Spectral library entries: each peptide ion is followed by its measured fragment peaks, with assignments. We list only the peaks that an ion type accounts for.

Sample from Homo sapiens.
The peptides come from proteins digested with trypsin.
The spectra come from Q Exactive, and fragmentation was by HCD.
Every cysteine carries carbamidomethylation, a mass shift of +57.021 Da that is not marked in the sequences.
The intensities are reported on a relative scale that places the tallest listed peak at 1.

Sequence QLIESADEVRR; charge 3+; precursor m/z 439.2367
101.072(0.12) a1
102.055(0.22) immonium E
112.087(0.23) immonium R-NH3
131.081(0.15) internal SA-CO
141.066(0.15) internal SA-H2O
159.077(0.15) internal SA
175.119(0.89) y1
189.087(0.13) internal ES-CO
199.072(0.12) internal ES-H2O
214.155(0.34) a2
215.139(0.25) internal IE-CO
215.648(0.40) y3²⁺
217.082(0.08) internal ES
224.139(0.50) b2-H2O
225.124(0.09) b2-NH3
242.150(0.09) b2
243.134(0.17) internal IE
245.077(0.09) internal DE
271.163(0.17) y4-H2O²⁺
280.169(0.97) y4²⁺
314.194(0.10) y2-NH3
337.684(0.09) y5²⁺
373.202(0.15) y6²⁺
413.263(0.13) y3-NH3
416.717(0.89) y7²⁺
433.233(0.52) p-H2O³⁺
472.231(0.44) y8-H2O²⁺
481.238(1.00) y8²⁺
537.780(0.84) y9²⁺
542.304(0.11) y4-NH3
559.329(0.09) y4
594.321(0.16) y10²⁺
728.367(0.07) y6-NH3
739.357(0.04) b7-H2O
832.420(0.05) y7
944.449(0.05) y8-NH3
Reliability: 0.99